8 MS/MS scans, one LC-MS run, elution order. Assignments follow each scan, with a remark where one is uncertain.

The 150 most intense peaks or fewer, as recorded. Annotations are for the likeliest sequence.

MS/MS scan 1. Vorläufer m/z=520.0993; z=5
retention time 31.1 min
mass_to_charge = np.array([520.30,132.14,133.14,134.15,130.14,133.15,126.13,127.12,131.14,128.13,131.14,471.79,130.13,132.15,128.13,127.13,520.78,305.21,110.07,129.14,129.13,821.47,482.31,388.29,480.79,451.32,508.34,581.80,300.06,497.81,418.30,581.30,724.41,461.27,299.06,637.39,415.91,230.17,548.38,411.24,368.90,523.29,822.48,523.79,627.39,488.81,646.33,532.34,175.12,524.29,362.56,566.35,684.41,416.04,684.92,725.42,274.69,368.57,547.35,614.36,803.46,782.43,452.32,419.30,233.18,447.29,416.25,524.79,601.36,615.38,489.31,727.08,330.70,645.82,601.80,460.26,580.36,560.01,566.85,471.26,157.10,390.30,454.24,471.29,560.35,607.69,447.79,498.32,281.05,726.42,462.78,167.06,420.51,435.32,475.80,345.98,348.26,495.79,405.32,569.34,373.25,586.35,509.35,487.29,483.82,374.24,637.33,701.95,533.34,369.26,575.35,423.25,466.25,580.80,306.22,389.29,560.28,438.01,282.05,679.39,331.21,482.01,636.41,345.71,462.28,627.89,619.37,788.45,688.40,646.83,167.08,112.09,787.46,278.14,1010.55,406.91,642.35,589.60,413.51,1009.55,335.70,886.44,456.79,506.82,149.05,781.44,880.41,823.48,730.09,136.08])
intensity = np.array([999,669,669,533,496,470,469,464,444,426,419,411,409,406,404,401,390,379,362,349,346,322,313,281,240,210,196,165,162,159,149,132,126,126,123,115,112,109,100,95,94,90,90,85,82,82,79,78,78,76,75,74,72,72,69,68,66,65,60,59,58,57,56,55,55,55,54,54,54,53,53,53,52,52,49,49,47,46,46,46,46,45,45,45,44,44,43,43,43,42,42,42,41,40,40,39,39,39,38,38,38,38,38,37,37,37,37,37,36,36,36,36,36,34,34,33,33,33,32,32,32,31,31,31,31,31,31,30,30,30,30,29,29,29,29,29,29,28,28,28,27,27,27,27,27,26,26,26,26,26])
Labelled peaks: 110.07 immonium H, 126.13 tag reporter, 127.12 tag reporter, 127.13 tag reporter, 128.13 tag reporter, 128.13 tag reporter, 129.13 tag reporter, 129.14 tag reporter, 130.13 tag reporter, 130.14 tag reporter, 131.14 tag reporter, 131.14 tag reporter, 132.14 tag reporter, 132.15 tag reporter, 133.14 tag reporter, 133.15 tag reporter, 134.15 tag reporter, 305.21 cleaved tag, 306.22 cleaved tag M+1, 369.26 b(1)^2, 411.24 y(5)^2, 447.29 b(3)-H3PO4^2, 447.79 b(3)-H3PO4^2 M+1, 451.32 y(1), 452.32 y(1) M+1, 497.81 b(4)-H3PO4^2, 498.32 b(4)-H3PO4^2 M+1, 508.34 y(2), 509.35 y(2) M+1, 566.35 b(5)-H3PO4^2, 566.85 b(5)-H3PO4^2 M+1, 619.37 y(3)-H2O, 627.39 y(6)^2, 627.89 y(6)^2 M+1, 637.39 y(3), 684.41 y(7)^2, 684.92 y(7)^2 M+1, 724.41 y(4), 725.42 y(4) M+1, 803.46 y(9)^2, 821.47 y(5), 822.48 y(5) M+1, 823.48 y(5) M+2
Matches:
#1 [TMTpro]-K[TMTpro]SS[Phospho]THNK[TMTpro]PSEGK[TMTpro], 75%
#2 [TMTpro]-K[TMTpro]S[Phospho]STHNK[TMTpro]PSEGK[TMTpro], 15%
#3 [TMTpro]-K[TMTpro]SST[Phospho]HNK[TMTpro]PSEGK[TMTpro], 10%
The fragments leave the site open.

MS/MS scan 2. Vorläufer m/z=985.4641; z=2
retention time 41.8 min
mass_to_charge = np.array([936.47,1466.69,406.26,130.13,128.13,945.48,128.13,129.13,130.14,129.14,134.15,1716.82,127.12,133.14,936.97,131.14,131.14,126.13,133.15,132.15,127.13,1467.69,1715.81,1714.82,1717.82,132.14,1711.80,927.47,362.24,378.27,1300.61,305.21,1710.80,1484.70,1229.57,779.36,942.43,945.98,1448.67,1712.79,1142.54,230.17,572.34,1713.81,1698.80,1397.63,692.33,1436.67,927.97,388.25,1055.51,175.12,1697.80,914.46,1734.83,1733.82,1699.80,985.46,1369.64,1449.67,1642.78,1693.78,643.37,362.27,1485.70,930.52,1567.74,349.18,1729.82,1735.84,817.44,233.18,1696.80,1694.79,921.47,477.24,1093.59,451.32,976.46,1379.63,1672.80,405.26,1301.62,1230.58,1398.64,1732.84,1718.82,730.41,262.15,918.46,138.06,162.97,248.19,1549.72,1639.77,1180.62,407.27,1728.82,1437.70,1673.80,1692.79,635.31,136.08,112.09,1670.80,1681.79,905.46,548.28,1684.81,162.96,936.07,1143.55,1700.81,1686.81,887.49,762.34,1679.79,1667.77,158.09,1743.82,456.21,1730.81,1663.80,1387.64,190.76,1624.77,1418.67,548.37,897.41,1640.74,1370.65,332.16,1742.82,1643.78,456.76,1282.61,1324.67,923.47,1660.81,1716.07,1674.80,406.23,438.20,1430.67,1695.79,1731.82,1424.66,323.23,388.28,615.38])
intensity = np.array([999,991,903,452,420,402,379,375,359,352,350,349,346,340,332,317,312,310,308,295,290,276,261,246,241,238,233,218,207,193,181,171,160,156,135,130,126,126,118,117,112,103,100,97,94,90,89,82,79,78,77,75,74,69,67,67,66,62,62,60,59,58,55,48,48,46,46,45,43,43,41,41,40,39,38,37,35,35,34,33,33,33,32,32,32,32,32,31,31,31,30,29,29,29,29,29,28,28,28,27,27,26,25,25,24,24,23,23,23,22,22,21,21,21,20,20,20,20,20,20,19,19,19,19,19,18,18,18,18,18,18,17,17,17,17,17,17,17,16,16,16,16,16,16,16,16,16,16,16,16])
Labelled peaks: 112.09 immonium R-NH3, 126.13 tag reporter, 127.12 tag reporter, 127.13 tag reporter, 128.13 tag reporter, 128.13 tag reporter, 129.13 tag reporter, 129.14 tag reporter, 130.13 tag reporter, 130.14 tag reporter, 131.14 tag reporter, 131.14 tag reporter, 132.14 tag reporter, 132.15 tag reporter, 133.14 tag reporter, 133.15 tag reporter, 134.15 tag reporter, 136.08 immonium Y, 158.09 y(1)-NH3, 175.12 y(1), 262.15 y(2), 305.21 cleaved tag, 332.16 y(3)-NH3, 349.18 y(3), 378.27 a(1), 406.26 b(1), 407.27 b(1) M+1, 477.24 y(4), 548.28 y(5), 572.34 b(3)-H3PO4, 635.31 y(6), 643.37 b(4)-H3PO4, 692.33 y(7), 730.41 b(5)-H3PO4, 762.34 y(8)-NH3, 779.36 y(8), 817.44 b(6)-H3PO4, 897.41 b(6)-H2O, 930.52 b(7)-H3PO4, 936.47 p-H3PO4^2, 936.97 p-H3PO4^2 M+1, 942.43 y(9), 976.46 p-H2O^2, 985.46 p^2, 1055.51 y(10), 1093.59 b(8)-H3PO4, 1142.54 y(11), 1143.55 y(11) M+1, 1180.62 b(9)-H3PO4, 1229.57 y(12), 1230.58 y(12) M+1, 1282.61 y(13)-H2O, 1300.61 y(13), 1301.62 y(13) M+1, 1324.67 b(11)-H3PO4, 1369.64 y(14)-H3PO4, 1466.69 y(15)-H3PO4, 1467.69 y(15)-H3PO4 M+1
Matches:
#1 [TMTpro]-TPS[Phospho]ASSLYSGSAQSSR, 80%
#2 [TMTpro]-T[Phospho]PSASSLYSGSAQSSR, 15%
The fragments leave the site open.

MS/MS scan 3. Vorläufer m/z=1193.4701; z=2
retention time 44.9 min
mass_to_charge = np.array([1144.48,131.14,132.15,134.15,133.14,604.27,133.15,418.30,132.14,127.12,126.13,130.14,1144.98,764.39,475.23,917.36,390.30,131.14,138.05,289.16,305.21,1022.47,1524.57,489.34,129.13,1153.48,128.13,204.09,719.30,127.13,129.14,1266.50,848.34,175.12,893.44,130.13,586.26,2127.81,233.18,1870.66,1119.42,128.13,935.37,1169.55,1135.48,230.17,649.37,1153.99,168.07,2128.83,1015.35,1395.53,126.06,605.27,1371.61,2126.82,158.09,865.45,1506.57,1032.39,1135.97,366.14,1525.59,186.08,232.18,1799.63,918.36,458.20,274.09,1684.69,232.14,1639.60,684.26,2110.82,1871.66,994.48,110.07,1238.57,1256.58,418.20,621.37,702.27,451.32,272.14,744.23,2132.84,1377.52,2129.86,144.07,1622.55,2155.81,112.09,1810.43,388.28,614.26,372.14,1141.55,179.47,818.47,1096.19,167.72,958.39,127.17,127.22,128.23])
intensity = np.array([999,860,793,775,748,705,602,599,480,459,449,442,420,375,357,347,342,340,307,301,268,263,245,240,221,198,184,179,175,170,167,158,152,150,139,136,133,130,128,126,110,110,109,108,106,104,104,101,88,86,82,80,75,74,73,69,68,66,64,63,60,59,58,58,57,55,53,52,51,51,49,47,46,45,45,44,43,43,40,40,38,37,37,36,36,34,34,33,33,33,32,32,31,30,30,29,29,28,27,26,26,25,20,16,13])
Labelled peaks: 112.09 immonium R-NH3, 126.13 tag reporter, 127.12 tag reporter, 127.13 tag reporter, 128.13 tag reporter, 128.13 tag reporter, 129.13 tag reporter, 129.14 tag reporter, 130.13 tag reporter, 130.14 tag reporter, 131.14 tag reporter, 131.14 tag reporter, 132.14 tag reporter, 132.15 tag reporter, 133.14 tag reporter, 133.15 tag reporter, 134.15 tag reporter, 158.09 y(1)-NH3, 175.12 y(1), 232.14 y(2), 272.14 y(3)-NH3, 289.16 y(3), 305.21 cleaved tag, 390.30 a(1), 418.20 y(4), 418.30 b(1), 458.20 y(5)-NH3, 475.23 y(5), 489.34 b(2), 586.26 y(6)-H2O, 604.27 y(6), 605.27 y(6) M+1, 621.37 a(3), 649.37 b(3), 702.27 y(7)-NH3, 719.30 y(7), 764.39 b(4), 848.34 y(8), 893.44 b(5), 917.36 y(9)-H3PO4, 918.36 y(9)-H3PO4 M+1, 994.48 a(6), 1022.47 b(6), 1032.39 y(10)-H3PO4, 1119.42 y(11)-H3PO4, 1141.55 a(7), 1144.48 p-H3PO4^2, 1144.98 p-H3PO4^2 M+1, 1169.55 b(7), 1238.57 b(8)-H2O, 1256.58 b(8), 1266.50 y(12)-H3PO4, 1371.61 b(9), 1395.53 y(13)-H3PO4, 1524.57 y(14)-H3PO4, 1525.59 y(14)-H3PO4 M+1, 1622.55 y(14), 1639.60 y(15)-H3PO4, 1684.69 b(12)-H3PO4, 1799.63 y(16)-H3PO4, 1870.66 y(17)-H3PO4, 1871.66 y(17)-H3PO4 M+1
Matches:
#1 [TMTpro]-IAC[Carbamidomethyl]DEEFSDS[Phospho]EDEGEGGR, 99%

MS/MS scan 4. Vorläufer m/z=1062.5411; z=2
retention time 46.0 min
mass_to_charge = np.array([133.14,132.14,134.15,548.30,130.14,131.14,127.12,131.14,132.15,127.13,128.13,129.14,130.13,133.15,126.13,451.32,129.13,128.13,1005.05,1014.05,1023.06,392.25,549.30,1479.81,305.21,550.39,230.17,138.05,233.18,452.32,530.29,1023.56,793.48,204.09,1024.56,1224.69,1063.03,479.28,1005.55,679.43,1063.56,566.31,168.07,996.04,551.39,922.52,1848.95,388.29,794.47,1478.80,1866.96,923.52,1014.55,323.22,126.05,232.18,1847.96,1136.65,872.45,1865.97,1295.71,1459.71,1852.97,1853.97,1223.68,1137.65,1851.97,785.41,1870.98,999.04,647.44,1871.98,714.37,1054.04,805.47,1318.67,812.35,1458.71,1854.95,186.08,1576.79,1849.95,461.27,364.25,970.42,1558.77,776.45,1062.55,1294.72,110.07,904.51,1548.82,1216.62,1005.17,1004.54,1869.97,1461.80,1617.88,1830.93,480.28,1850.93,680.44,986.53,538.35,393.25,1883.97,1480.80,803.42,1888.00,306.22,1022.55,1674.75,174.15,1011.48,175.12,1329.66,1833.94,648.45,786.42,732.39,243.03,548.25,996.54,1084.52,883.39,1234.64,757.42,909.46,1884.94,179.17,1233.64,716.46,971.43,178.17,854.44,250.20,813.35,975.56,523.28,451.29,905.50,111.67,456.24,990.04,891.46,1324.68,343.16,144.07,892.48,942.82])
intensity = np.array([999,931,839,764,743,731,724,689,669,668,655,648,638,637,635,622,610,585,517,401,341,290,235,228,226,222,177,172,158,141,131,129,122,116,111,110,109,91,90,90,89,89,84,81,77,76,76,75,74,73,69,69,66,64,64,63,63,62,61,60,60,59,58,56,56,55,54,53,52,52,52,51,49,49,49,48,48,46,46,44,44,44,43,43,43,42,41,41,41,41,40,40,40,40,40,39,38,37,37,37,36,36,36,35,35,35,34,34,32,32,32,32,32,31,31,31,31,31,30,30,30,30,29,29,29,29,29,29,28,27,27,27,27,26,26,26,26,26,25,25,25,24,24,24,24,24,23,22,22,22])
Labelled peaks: 126.13 tag reporter, 127.12 tag reporter, 127.13 tag reporter, 128.13 tag reporter, 128.13 tag reporter, 129.13 tag reporter, 129.14 tag reporter, 130.13 tag reporter, 130.14 tag reporter, 131.14 tag reporter, 131.14 tag reporter, 132.14 tag reporter, 132.15 tag reporter, 133.14 tag reporter, 133.15 tag reporter, 134.15 tag reporter, 305.21 cleaved tag, 306.22 cleaved tag M+1, 343.16 int(NEV), 364.25 a(1), 392.25 b(1), 393.25 b(1) M+1, 451.29 a(2), 451.32 y(1), 452.32 y(1) M+1, 456.24 int(PSASL), 461.27 b(2)-H2O, 479.28 b(2), 480.28 b(2) M+1, 548.30 b(3)-H3PO4, 549.30 b(3)-H3PO4 M+1, 550.39 y(2), 551.39 y(2) M+1, 679.43 y(3), 680.44 y(3) M+1, 732.39 b(5)-H3PO4, 776.45 y(4)-NH3, 803.42 b(6)-H3PO4, 812.35 b(5)-H2O, 813.35 b(5)-H2O M+1, 883.39 b(6)-H2O, 904.51 y(5)-H2O, 922.52 y(5), 923.52 y(5) M+1, 970.42 b(7)-H2O, 971.43 b(7)-H2O M+1, 1136.65 y(7), 1137.65 y(7) M+1, 1223.68 y(8), 1294.72 y(9), 1295.71 y(9) M+1, 1478.80 y(11)
Matches:
#1 [TMTpro]-SSS[Phospho]PSASLTENEVK[TMTpro], 95%

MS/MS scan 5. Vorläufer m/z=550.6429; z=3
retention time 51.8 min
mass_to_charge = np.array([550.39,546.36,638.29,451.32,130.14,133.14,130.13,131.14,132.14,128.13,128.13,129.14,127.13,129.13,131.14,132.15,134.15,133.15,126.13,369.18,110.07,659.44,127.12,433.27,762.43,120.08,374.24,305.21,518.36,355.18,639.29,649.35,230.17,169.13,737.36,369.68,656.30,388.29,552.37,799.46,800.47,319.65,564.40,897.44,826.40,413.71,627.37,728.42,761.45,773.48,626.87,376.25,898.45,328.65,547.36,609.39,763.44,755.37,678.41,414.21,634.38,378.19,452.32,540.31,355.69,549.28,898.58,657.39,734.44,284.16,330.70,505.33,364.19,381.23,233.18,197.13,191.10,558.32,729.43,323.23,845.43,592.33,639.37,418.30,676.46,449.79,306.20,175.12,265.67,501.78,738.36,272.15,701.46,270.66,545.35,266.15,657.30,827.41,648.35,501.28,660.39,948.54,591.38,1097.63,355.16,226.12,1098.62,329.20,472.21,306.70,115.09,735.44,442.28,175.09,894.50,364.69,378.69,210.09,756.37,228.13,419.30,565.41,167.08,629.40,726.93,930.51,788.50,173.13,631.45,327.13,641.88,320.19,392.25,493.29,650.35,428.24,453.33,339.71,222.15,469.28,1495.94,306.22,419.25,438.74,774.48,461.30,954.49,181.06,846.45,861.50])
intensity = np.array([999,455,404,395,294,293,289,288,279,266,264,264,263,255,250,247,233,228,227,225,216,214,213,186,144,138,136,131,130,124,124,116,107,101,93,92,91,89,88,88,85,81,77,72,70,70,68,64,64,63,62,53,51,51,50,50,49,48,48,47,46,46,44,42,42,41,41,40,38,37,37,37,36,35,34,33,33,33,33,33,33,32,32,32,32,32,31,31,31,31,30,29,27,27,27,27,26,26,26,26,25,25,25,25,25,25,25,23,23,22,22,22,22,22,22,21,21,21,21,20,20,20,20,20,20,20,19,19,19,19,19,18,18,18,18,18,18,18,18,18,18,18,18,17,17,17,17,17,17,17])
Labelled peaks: 126.13 tag reporter, 127.12 tag reporter, 127.13 tag reporter, 128.13 tag reporter, 128.13 tag reporter, 129.13 tag reporter, 129.14 tag reporter, 130.13 tag reporter, 130.14 tag reporter, 131.14 tag reporter, 131.14 tag reporter, 132.14 tag reporter, 132.15 tag reporter, 133.14 tag reporter, 133.15 tag reporter, 134.15 tag reporter, 305.21 cleaved tag, 306.22 cleaved tag M+1, 339.71 y(4)-H3PO4^2, 376.25 b(1), 433.27 b(2), 451.32 y(1), 452.32 y(1) M+1, 453.33 y(1) M+2, 518.36 a(3), 546.36 b(3), 547.36 b(3) M+1, 552.37 y(2), 591.38 y(3)-H2O, 609.39 y(3), 631.45 a(4), 659.44 b(4), 678.41 y(4)-H3PO4, 773.48 b(5)
Matches:
#1 [TMTpro]-AGLLNTS[Phospho]GTK[TMTpro], 95%

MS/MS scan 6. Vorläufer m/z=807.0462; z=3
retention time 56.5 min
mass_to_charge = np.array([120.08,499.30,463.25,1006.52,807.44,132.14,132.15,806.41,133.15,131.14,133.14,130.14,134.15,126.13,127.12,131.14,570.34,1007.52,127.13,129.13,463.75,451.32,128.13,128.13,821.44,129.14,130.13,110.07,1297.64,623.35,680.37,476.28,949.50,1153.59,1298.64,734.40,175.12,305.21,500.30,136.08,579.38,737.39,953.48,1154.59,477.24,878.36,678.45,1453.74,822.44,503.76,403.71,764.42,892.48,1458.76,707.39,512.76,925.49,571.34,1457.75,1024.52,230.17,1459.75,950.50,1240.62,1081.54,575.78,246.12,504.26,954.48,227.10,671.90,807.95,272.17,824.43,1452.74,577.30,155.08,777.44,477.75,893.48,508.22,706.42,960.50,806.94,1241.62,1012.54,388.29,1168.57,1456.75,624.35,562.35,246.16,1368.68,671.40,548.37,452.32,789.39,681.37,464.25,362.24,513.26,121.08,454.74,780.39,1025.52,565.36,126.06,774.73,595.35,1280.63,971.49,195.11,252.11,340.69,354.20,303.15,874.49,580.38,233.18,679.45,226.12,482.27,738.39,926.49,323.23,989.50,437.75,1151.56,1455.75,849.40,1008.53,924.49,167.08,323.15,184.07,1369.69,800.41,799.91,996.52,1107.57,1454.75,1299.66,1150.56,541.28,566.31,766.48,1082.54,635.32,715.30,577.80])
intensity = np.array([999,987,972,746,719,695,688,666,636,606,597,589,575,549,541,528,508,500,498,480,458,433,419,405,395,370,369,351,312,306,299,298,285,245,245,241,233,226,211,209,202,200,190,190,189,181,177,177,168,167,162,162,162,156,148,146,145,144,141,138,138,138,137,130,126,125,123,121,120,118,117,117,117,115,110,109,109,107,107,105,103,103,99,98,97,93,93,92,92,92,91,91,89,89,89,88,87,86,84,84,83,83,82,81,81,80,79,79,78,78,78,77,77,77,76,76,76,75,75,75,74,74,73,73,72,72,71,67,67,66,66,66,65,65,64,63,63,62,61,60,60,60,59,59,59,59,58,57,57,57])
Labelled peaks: 110.07 immonium H, 120.08 immonium F, 121.08 immonium F M+1, 126.13 tag reporter, 127.12 tag reporter, 127.13 tag reporter, 128.13 tag reporter, 128.13 tag reporter, 129.13 tag reporter, 129.14 tag reporter, 130.13 tag reporter, 130.14 tag reporter, 131.14 tag reporter, 131.14 tag reporter, 132.14 tag reporter, 132.15 tag reporter, 133.14 tag reporter, 133.15 tag reporter, 134.15 tag reporter, 155.08 int(PG), 175.12 y(1), 226.12 int(APG), 246.16 y(2), 252.11 int(GGH), 305.21 cleaved tag, 323.15 int(AGGH), 354.20 y(7)^2, 362.24 b(1), 476.28 b(2), 482.27 y(5)-NH3, 499.30 y(5), 500.30 y(5) M+1, 503.76 y(12)^2, 504.26 y(12)^2 M+1, 570.34 y(6), 571.34 y(6) M+1, 577.30 y(13)^2, 577.80 y(13)^2 M+1, 595.35 a(3), 623.35 b(3), 624.35 b(3) M+1, 680.37 b(4), 681.37 b(4) M+1, 707.39 y(7), 737.39 b(5), 738.39 b(5) M+1, 764.42 y(8), 821.44 y(9), 822.44 y(9) M+1, 892.48 y(10), 893.48 y(10) M+1, 949.50 y(11), 950.50 y(11) M+1, 953.48 b(7)-H3PO4, 954.48 b(7)-H3PO4 M+1, 989.50 y(12)-NH3, 1006.52 y(12), 1007.52 y(12) M+1, 1008.53 y(12) M+2, 1024.52 b(8)-H3PO4, 1025.52 b(8)-H3PO4 M+1, 1081.54 b(9)-H3PO4, 1082.54 b(9)-H3PO4 M+1, 1153.59 y(13), 1154.59 y(13) M+1, 1168.57 b(10)-H3PO4, 1240.62 y(14), 1241.62 y(14) M+1, 1297.64 y(15), 1298.64 y(15) M+1, 1368.68 y(16), 1369.69 y(16) M+1
Matches:
#1 [TMTpro]-GNFGGS[Phospho]FAGSFGGAGGHAPGVAR, 99%

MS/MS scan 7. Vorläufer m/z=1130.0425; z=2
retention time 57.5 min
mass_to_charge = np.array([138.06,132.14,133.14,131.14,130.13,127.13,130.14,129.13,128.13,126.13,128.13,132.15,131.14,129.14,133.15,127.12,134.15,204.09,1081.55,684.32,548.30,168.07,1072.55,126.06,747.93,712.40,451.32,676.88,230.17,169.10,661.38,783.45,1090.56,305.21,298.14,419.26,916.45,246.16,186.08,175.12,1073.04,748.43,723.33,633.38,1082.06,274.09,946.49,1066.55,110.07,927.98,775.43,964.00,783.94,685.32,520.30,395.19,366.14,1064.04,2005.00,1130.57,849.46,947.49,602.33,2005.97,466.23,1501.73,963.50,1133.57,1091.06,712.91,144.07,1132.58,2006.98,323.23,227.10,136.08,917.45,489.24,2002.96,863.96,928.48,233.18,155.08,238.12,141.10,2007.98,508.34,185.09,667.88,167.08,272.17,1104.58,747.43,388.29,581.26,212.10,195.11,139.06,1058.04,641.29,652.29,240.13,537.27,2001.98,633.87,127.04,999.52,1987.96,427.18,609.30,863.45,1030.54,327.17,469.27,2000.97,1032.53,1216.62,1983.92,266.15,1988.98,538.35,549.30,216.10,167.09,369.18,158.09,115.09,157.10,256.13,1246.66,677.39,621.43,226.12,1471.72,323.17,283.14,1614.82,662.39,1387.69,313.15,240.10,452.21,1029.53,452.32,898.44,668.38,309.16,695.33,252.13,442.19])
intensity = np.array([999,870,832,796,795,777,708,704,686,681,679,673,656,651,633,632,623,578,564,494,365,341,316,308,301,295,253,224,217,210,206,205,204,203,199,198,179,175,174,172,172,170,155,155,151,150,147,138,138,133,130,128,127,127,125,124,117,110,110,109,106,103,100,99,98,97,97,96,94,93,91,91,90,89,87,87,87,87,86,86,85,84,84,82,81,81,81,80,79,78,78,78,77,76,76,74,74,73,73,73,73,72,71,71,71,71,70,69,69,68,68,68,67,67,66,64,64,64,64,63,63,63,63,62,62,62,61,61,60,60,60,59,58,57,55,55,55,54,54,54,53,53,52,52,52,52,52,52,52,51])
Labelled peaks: 126.13 tag reporter, 127.12 tag reporter, 127.13 tag reporter, 128.13 tag reporter, 128.13 tag reporter, 129.13 tag reporter, 129.14 tag reporter, 130.13 tag reporter, 130.14 tag reporter, 131.14 tag reporter, 131.14 tag reporter, 132.14 tag reporter, 132.15 tag reporter, 133.14 tag reporter, 133.15 tag reporter, 134.15 tag reporter, 158.09 y(1)-NH3, 175.12 y(1), 246.16 y(2), 305.21 cleaved tag, 419.26 b(1), 489.24 y(4), 520.30 a(2), 548.30 b(2), 549.30 b(2) M+1, 602.33 y(5), 661.38 b(3), 662.39 b(3) M+1, 747.43 a(4), 775.43 b(4), 916.45 y(9)-H3PO4, 917.45 y(9)-H3PO4 M+1, 946.49 b(6), 947.49 b(6) M+1, 1029.53 y(10)-H3PO4, 1030.54 y(10)-H3PO4 M+1, 1104.58 a(7), 1132.58 b(7), 1133.57 b(7) M+1
Matches:
#1 [TMTpro]-NEINGNWIS[Phospho]ASSINEAR, 40%
#2 [TMTpro]-NEINGNWISASS[Phospho]INEAR, 35%
#3 [TMTpro]-NEINGNWISAS[Phospho]SINEAR, 25%
The fragments leave the site open.

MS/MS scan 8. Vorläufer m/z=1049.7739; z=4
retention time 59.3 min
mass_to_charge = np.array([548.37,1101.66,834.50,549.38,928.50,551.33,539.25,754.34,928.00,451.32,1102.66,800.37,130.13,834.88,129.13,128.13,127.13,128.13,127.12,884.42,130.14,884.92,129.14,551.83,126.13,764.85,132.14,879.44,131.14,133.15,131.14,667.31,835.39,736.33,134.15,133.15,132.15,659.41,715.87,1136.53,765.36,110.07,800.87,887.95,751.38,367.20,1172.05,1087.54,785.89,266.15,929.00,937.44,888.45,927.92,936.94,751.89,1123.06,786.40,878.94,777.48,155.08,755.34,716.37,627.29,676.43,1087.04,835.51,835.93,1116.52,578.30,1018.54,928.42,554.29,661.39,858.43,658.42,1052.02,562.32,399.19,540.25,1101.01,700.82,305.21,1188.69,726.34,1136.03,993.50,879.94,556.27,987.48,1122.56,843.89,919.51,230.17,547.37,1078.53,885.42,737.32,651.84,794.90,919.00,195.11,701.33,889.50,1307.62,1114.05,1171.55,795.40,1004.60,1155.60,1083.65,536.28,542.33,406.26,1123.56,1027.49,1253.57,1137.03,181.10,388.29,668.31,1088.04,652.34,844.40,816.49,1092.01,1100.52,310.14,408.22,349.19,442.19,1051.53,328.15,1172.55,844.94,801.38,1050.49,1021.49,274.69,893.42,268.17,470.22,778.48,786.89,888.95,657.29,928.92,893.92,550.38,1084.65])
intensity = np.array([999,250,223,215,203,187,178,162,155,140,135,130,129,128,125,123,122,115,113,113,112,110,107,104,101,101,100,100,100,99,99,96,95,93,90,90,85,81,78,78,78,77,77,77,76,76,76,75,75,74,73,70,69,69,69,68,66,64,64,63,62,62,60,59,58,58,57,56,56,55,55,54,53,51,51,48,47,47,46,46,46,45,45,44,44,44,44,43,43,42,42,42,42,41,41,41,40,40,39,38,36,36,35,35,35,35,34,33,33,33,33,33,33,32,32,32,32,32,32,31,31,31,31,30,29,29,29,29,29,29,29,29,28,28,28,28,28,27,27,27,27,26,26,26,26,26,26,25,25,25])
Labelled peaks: 110.07 immonium H, 126.13 tag reporter, 127.12 tag reporter, 127.13 tag reporter, 128.13 tag reporter, 128.13 tag reporter, 129.13 tag reporter, 129.14 tag reporter, 130.13 tag reporter, 130.14 tag reporter, 131.14 tag reporter, 131.14 tag reporter, 132.14 tag reporter, 132.15 tag reporter, 133.15 tag reporter, 133.15 tag reporter, 134.15 tag reporter, 155.08 int(PG), 195.11 int(PP), 266.15 int(APP), 268.17 int(PGL), 274.69 y(2)^2, 305.21 cleaved tag, 310.14 int(PTE-H2O), 328.15 int(PTE), 367.20 int(PPAT), 399.19 int(PTEA), 406.26 b(1), 442.19 int(PATGD), 451.32 y(1), 470.22 int(PTEAA), 539.25 int(PPATGD), 540.25 int(PPATGD) M+1, 542.33 y(8)-H2O^2, 548.37 y(2), 549.38 y(2) M+1, 550.38 y(2) M+2, 551.33 y(8)^2, 551.83 y(8)^2 M+1, 554.29 int(PGLGTQ), 562.32 b(3)-H3PO4, 578.30 b(8)-H3PO4^2, 627.29 b(8)^2, 651.84 b(9)-H3PO4^2, 652.34 b(9)-H3PO4^2 M+1, 658.42 y(3)-H2O, 659.41 y(3)-NH3, 661.39 b(4)-H3PO4, 676.43 y(3), 700.82 b(9)^2, 701.33 b(9)^2 M+1, 715.87 b(10)-H3PO4^2, 716.37 b(10)-H3PO4^2 M+1, 751.38 b(11)-H3PO4^2, 751.89 b(11)-H3PO4^2 M+1, 764.85 b(10)^2, 765.36 b(10)^2 M+1, 777.48 y(4), 778.48 y(4) M+1, 794.90 b(12)-H3PO4^2, 795.40 b(12)-H3PO4^2 M+1, 800.37 b(11)^2, 800.87 b(11)^2 M+1, 801.38 b(11)^2 M+2, 816.49 y(5)-H2O, 834.50 y(5), 834.88 b(12)-H2O^2, 835.51 y(5) M+1, 843.89 b(12)^2, 844.40 b(12)^2 M+1, 858.43 b(5), 884.42 b(13)-H2O^2, 884.92 b(13)-H2O^2 M+1, 885.42 b(13)-H2O^2 M+2, 887.95 b(14)-H3PO4^2, 888.45 b(14)-H3PO4^2 M+1, 888.95 b(14)-H3PO4^2 M+2, 889.50 b(6)-H3PO4, 893.42 b(13)^2, 893.92 b(13)^2 M+1, 928.00 y(16)^2, 928.50 y(16)^2 M+1, 929.00 y(16)^2 M+2, 936.94 b(14)^2, 937.44 b(14)^2 M+1, 987.48 b(6), 1004.60 y(7), 1018.54 b(7)-H3PO4, 1051.53 b(17)-H3PO4^2, 1052.02 b(17)-H3PO4^2 M+1, 1083.65 y(8)-H2O, 1084.65 y(8)-H2O M+1, 1087.04 b(18)-H3PO4^2, 1087.54 b(18)-H3PO4^2 M+1, 1088.04 b(18)-H3PO4^2 M+2, 1092.01 b(17)-NH3^2, 1100.52 b(17)^2, 1101.01 b(17)^2 M+1, 1101.66 y(8), 1102.66 y(8) M+1, 1116.52 b(7), 1122.56 b(19)-H3PO4^2, 1123.06 b(19)-H3PO4^2 M+1, 1123.56 b(19)-H3PO4^2 M+2, 1136.03 b(18)^2, 1136.53 b(18)^2 M+1, 1137.03 b(18)^2 M+2, 1155.60 b(8)-H3PO4, 1171.55 b(19)^2, 1172.05 b(19)^2 M+1, 1172.55 b(19)^2 M+2, 1188.69 y(9), 1253.57 b(8)
Matches:
#1 [TMTpro]-TSS[Phospho]VVEEHFQASVSPTEAAPPATGDQSPGLGTQPK[TMTpro], 55%
#2 [TMTpro]-TS[Phospho]SVVEEHFQASVSPTEAAPPATGDQSPGLGTQPK[TMTpro], 45%
The fragments leave the site open.

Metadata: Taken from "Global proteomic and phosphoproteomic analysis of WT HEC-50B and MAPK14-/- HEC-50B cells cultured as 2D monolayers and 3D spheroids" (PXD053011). Material from Homo sapiens was analysed. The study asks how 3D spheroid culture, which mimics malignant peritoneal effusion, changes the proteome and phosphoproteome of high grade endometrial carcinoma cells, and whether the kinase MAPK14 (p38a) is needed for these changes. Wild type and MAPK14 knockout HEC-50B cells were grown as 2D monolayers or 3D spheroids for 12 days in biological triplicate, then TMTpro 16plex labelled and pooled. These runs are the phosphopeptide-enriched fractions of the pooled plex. Sample conditions: strain: HEC-50B; material: cells; time: 12 days culture; extract: phosphopeptides (Fe-NTA enrichment); mixed conditions: wild type and MAPK14 knockout, 2D monolayer and 3D spheroid; fraction: 2. Cleavage enzyme: trypsin. Mass spectrometer Orbitrap Exploris 480, fragmentation HCD.